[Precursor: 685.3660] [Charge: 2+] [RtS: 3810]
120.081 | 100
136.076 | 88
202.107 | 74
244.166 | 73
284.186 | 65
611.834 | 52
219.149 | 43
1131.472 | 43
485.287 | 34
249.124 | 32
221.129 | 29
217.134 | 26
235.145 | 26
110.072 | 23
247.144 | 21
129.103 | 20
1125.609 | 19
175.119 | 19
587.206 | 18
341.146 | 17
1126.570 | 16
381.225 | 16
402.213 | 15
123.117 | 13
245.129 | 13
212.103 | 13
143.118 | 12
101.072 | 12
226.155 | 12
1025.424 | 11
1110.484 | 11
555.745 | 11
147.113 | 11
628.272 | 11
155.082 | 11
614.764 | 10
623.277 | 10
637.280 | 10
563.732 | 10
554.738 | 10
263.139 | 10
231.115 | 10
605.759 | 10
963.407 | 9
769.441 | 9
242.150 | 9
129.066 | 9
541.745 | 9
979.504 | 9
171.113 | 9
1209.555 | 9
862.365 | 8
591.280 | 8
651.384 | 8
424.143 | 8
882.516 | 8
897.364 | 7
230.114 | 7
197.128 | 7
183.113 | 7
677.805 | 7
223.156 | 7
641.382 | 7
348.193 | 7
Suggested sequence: FPGGEIQFLHPK
ID confidence: 99%
PTMs: none
Formula: C66H96N16O16
Calculated monoisotopic mass: 1368.7190 Da
Precursor mass error: -1.1 ppm
Intensity explained: 35%
Cleavages seen: 8 of 11
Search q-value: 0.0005
Source protein: Photosystem I reaction center subunit II (psaD, D1J785)
Position in protein: 87-98
Protein's organism: Ectocarpus siliculosus
Cleavage: one end was not made by the enzyme
Annotated peaks:
immonium F: 120.08
y2: 244.17
y11 2+: 611.83
a2: 217.13
immonium H: 110.07
y1-H2O: 129.10
y10: 1125.61
int PGGE: 341.15
b10: 1126.57
y3: 381.23
b2: 245.13
int PGG: 212.10
immonium Q: 101.07
y2-H2O: 226.16
y1: 147.11
y6: 769.44
y7: 882.52
y5: 641.38

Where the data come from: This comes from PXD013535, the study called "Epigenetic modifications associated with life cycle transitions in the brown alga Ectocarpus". The biological source of the sample is Ectocarpus siliculosus. Conditions of this sample: strain: Ec32; material: histones from isolated nuclei; extract: acid-extracted histones, SDS-PAGE gel band, protease digest. The proteins were cleaved with trypsin. Recorded with HCD fragmentation (instrument: Q Exactive HF-X).